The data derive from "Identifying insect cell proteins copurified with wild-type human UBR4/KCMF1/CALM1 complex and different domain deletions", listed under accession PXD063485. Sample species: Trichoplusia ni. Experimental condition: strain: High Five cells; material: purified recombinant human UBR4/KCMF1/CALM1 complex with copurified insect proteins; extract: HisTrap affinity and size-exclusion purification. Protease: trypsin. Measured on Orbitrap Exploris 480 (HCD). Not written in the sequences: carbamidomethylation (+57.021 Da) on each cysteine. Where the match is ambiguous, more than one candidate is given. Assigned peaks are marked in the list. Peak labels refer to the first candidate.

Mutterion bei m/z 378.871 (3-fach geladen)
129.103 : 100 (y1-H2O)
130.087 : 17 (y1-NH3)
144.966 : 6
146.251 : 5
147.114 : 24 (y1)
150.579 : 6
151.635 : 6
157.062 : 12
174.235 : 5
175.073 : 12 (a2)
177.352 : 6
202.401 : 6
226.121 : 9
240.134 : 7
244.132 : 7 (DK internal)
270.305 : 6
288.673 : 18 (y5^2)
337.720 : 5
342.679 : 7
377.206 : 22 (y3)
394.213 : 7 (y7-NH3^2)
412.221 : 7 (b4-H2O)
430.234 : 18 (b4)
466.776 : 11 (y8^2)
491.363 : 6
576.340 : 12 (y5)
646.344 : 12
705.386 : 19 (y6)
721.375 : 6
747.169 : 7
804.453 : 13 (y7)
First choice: SDKVEAKTEK [near certain]
Monoisotopic mass: 1133.5928 Da
Explained intensity: 71%
Bonds covered: 6 of 9
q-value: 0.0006
Taxon: Trichoplusia ni
Neutral mass: 1133.591 Da